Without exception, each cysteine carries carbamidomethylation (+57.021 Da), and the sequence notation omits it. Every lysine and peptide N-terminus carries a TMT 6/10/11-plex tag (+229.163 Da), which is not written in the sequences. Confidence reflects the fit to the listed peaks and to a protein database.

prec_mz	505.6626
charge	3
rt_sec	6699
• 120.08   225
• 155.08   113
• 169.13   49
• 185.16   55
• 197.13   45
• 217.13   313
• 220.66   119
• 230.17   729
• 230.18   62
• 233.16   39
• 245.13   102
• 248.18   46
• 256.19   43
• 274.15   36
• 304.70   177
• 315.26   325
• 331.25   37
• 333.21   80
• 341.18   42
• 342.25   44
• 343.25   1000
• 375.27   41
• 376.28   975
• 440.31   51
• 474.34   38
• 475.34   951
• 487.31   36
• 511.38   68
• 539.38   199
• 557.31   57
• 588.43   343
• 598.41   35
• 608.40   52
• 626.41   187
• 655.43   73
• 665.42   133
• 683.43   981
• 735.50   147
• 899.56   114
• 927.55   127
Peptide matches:
1. IPVSGPFLVK: 99%
PTMs: only the fixed ones | Error: +1.4 ppm | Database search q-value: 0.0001 | Species: Homo sapiens | Precursor neutral mass: 1513.966 Da | Order not fixed by the main ion series: none
Ion assignments: 376.28 (y1), 475.34 (y2), 588.43 (y3), 735.50 (y4), 343.25 (b1), 440.31 (b2), 539.38 (b3), 626.41 (b4), 683.43 (b5), 927.55 (b7), 608.40 (b4-H2O), 665.42 (b5-H2O), 315.26 (a1), 511.38 (a3), 598.41 (a4), 655.43 (a5), 899.56 (a7), 155.08 (internal-GP), 169.13 (internal-PV-CO), 197.13 (internal-PV), 217.13 (internal-PF-CO), 245.13 (internal-PF), 341.18 (internal-PVSG), 120.08 (imm(F)), 230.17 (whole tag)

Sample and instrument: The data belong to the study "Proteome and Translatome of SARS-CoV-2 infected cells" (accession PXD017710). organism=Homo sapiens. The sample was digested using trypsin. Setup: Q Exactive HF, HCD.